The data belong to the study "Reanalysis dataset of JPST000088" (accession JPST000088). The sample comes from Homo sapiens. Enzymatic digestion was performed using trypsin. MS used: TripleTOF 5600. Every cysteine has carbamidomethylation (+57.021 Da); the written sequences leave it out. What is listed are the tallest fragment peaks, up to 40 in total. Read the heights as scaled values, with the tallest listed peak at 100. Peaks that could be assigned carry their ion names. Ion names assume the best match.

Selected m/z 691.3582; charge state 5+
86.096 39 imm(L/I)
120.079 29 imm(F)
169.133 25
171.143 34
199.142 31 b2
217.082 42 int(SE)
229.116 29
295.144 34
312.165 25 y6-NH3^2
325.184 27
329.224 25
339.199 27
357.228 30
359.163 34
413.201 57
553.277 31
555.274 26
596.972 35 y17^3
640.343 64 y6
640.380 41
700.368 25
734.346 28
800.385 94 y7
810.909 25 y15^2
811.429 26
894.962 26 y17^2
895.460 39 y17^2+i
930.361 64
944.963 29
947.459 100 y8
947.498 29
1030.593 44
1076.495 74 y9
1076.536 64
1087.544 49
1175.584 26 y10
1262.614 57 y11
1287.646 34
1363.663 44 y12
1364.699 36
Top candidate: VVSIGVPVSELLDDPSGPAGSLTSVEFCGGTHLR 90%
Mods: only the fixed ones | Monoisotopic mass: 3451.7293 Da | Precursor mass error: +7.3 ppm | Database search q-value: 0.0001 | Stretches of unproven order: S3-G17, P18-A19, G20-L22, G29-R34